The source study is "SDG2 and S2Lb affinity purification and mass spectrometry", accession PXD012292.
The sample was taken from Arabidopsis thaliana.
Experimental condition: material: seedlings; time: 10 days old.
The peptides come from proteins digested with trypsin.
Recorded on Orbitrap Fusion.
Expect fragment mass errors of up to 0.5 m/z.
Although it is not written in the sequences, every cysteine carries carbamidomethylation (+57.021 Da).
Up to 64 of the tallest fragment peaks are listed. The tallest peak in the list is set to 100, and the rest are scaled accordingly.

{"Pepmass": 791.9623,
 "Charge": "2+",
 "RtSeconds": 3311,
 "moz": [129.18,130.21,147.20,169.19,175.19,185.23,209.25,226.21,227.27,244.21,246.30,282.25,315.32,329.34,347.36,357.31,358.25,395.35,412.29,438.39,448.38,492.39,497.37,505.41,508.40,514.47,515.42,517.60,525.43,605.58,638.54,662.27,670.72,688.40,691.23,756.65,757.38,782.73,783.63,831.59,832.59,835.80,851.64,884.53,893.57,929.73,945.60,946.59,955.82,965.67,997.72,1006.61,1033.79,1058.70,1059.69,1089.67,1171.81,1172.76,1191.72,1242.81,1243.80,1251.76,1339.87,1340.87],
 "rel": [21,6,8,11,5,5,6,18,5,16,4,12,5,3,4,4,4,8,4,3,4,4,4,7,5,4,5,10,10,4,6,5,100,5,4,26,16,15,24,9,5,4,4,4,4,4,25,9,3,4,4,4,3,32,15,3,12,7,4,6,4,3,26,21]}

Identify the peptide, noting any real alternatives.
DKPAILNVNIGTTVK (confidence 99%)

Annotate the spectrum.
y13 2+ = 670.72 | y10 = 1058.70 | y13 = 1339.87 | y9 = 945.60 | y1-H2O = 129.18 | y13 13C = 1340.87 | b2-H2O = 226.21 | b2 = 244.21 | y10 13C = 1059.69 | y11 = 1171.81 | b5 = 525.43 | y9 13C = 946.59 | y8 = 831.59 | y1 = 147.20 | b4-NH3 = 395.35 | y11 13C = 1172.76 | y5 = 505.41 | b6 = 638.54 | y12 = 1242.81 | y8 13C = 832.59 | b5-NH3 = 508.40 | a5 = 497.37 | y2 = 246.30 | b4 = 412.29 | y12 13C = 1243.80 | b8 = 851.64 | y4 = 448.38 | y3 = 347.36 | b9 = 965.67 | y3-H2O = 329.34